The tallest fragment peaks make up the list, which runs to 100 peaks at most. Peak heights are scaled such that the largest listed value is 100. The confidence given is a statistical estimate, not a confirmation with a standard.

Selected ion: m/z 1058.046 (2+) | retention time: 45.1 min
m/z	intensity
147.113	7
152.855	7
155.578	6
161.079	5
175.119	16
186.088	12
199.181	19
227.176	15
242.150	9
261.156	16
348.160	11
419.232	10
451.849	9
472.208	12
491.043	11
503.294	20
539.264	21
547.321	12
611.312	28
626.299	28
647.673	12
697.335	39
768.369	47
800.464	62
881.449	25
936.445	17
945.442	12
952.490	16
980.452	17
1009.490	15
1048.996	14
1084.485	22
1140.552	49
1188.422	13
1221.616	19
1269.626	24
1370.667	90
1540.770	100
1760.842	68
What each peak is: 147.113 [y_1]; 261.156 [y_2]; 539.264 [y_4]; 626.299 [y_5]; 697.335 [y_6]; 768.369 [y_7]; 881.449 [y_8]; 952.490 [y_9]; 1269.626 [y_12]; 1370.667 [y_13]; 1540.770 [y_15]; 1760.842 [y_17]; 227.176 [b_2]; 936.445 [y_18-NH3++]; 199.181 [a_2]; 186.088 [internal QG]; 242.150 [internal LQ]
Top hit: ILQGYGLTESTAIAASMFNK - secure
Elemental formula: C94H151N23O30S | Measured neutral mass: 2114.077 Da | Residues the ladder does not order: G4-Y5, G6-L7, E9-T11, M17-F18

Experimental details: Sample from Arabidopsis thaliana. Digestion: trypsin.